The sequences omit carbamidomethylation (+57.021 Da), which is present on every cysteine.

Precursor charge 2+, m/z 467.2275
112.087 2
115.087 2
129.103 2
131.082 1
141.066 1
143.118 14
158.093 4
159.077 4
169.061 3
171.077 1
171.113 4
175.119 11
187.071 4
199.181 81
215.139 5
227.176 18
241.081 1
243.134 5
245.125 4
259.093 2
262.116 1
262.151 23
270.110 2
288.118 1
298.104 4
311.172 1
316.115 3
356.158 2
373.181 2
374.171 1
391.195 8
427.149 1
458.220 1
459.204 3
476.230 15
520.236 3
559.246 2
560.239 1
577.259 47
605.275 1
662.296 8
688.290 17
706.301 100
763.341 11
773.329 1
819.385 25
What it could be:
- GLTGEP[Oxidation]GMR (prob. 45%)
- GLTGEPGM[Oxidation]R (prob. 25%)
The site of the modification is ambiguous.
Neutral mass: 932.440 Da
Peak labels for the first candidate: 112.087 (Imm-R-NH3) | 143.118 (a2) | 158.093 (y1-NH3) | 171.113 (b2) | 175.119 (y1) | 311.172 (b4-H2O) | 458.220 (b5) | 459.204 (y4-NH3) | 476.230 (y4) | 605.275 (y5) | 662.296 (y6) | 763.341 (y7)

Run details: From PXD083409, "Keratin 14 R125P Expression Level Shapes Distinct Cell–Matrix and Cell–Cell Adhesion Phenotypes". Taxonomy: Homo sapiens. Protease: trypsin. MS/MS acquired on Q Exactive HF.